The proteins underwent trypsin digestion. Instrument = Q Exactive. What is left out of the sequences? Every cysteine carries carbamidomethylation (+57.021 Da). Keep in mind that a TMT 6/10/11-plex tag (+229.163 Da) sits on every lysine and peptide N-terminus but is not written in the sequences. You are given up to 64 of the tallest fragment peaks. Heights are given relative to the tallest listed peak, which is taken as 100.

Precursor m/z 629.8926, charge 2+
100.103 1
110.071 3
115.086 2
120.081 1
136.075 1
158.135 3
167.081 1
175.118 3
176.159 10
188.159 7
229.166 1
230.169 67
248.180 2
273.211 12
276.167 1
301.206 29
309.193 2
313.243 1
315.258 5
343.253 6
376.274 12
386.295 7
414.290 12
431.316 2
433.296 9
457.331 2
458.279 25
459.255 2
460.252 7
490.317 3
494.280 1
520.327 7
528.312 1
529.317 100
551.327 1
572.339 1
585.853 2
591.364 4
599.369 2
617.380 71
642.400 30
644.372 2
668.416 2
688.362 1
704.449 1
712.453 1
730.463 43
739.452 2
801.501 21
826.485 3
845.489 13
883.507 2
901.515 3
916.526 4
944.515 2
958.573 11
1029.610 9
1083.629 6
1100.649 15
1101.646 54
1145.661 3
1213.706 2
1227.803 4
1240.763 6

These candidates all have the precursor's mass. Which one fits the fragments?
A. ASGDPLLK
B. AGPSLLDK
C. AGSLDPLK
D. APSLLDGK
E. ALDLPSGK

The answer is E.

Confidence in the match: confident
Fragment assignments:
intact tag: 230.169
a1: 273.211
b1: 301.206
y4^2: 309.193
y1: 376.274
a2: 386.295
b2: 414.290
y2: 433.296
y3: 520.327
b3: 529.317
y4-H2O: 599.369
y4: 617.380
b4: 642.400
y5-H2O: 712.453
y5: 730.463
b5: 739.452
b6: 826.485
y6: 845.489
b7: 883.507
y7: 958.573